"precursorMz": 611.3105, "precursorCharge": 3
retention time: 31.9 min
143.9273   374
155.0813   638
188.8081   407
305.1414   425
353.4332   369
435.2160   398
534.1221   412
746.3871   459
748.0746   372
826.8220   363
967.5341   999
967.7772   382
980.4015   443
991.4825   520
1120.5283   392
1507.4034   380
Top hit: AGTIQQIEGGMAQLQMR
Probability correct: 60%
Other possibilities: something else (confidence 40%)
Matched peaks:
746.3871 y6
991.4825 y9
1120.5283 y10

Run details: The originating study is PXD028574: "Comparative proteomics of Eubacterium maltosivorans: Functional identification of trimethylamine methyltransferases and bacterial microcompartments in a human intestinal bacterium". Sample from Eubacterium maltosivorans. Proteolysis was carried out with trypsin. The spectra come from Orbitrap Exploris 480, and fragmentation was by HCD.